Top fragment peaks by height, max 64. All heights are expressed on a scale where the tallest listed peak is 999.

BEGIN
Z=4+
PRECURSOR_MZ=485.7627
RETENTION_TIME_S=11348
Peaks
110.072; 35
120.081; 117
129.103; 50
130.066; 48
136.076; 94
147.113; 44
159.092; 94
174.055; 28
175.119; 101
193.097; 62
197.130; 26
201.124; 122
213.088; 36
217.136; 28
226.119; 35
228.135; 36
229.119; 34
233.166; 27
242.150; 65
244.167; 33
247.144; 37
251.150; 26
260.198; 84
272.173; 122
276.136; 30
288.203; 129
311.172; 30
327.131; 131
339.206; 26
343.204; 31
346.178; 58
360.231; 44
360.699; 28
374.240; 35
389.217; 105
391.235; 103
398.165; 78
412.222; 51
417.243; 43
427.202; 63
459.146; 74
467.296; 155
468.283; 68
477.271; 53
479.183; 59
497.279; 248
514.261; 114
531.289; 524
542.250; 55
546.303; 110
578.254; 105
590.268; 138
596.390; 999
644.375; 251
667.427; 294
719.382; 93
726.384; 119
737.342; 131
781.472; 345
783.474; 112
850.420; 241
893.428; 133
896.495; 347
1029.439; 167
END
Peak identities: 175.12 -> y1 | 272.17 -> y2 | 596.39 -> y5 | 667.43 -> y6 | 781.47 -> y7 | 391.24 -> y7^2+ | 896.50 -> y8 | 497.28 -> y9^2+ | 242.15 -> b2 | 389.22 -> b3 | 197.13 -> internal PV | 213.09 -> internal PD | 247.14 -> internal FV | 276.14 -> internal QF | 327.13 -> internal PDN | 360.23 -> internal FVL | 398.17 -> internal PDNA | 120.08 -> imm(F) | 159.09 -> imm(W)
Best candidate: IQFVLWC[Carbamidomethyl]PDNAPVKPR
How sure: 0.99
Not ruled out: n/a
Elemental formula: C90H138N24O22S | Theoretical neutral mass: 1939.0138 Da | Matched intensity: 45% | Bonds covered: 9 of 15 | Source protein: Actin depolymerizing factor ADF (ADF, O15902) | Protein positions: 69-84 | Protein's organism: Toxoplasma gondii | Measured neutral mass: 1939.022 Da
Probable co-eluting peptide: DIINM[Oxidation]LFYHDR [z=3] - 229.12 -> b2 | 427.20 -> y3 | 590.27 -> y4 | 737.34 -> y5 | 850.42 -> y6

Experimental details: Organisms in this study: Homo sapiens and Toxoplasma gondii RH. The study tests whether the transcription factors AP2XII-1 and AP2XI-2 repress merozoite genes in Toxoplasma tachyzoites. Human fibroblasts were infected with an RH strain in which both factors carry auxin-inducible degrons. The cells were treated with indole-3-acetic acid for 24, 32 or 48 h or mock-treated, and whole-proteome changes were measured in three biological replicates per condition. Sample details: strain: RH AP2XII-1 mAID / AP2XI-2 mAID; material: infected human foreskin fibroblast cells; genotype: AP2XII-1 and AP2XI-2 conditional double knockdown (auxin-inducible degron); treatment: indole-3-acetic acid (AP2 depletion); time: 48 h; medium: DMEM with 10% fetal bovine serum. The proteins underwent trypsin digestion. Acquired on Q Exactive HF.